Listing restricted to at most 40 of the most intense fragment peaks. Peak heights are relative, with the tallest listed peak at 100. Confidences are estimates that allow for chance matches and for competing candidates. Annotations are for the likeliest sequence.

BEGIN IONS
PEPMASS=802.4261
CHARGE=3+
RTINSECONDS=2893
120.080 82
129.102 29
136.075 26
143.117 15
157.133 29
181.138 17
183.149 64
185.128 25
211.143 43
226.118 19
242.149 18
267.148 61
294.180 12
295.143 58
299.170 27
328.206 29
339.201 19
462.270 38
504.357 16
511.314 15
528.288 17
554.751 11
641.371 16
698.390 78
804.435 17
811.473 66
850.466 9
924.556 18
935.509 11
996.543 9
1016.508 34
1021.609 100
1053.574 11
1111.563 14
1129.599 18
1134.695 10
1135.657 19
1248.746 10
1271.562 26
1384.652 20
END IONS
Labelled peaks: 294.180 (y2 +FK); 462.270 (y4 +PA); 804.435 (y7 +ARD); 1016.508 (y9 +PD); 1129.599 (y10 +L); 935.509 (y17^2); 295.143 (b2 +FF); 129.102 (y1-H2O); 267.148 (a2); 299.170 (internal LQG); 120.080 (imm F)
Best hit: FFLQGIQLN[+0.9840]TILPDARDPAFK
Chance of being right: 45%
Other possibilities: FFLQGIQ[+0.9840]LNTILPDARDPAFK - 45%
Localization is not certain.
From protein: Lysosome-associated membrane glycoprotein 1 (LAMP1, P11279); Species: Homo sapiens

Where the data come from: The sample was sourced from Homo sapiens. Experimental condition: material: primary proximal tubular epithelial cells; method: SILAC spike-in (heavy reference), Q Exactive. The experiment used HCD for fragmentation.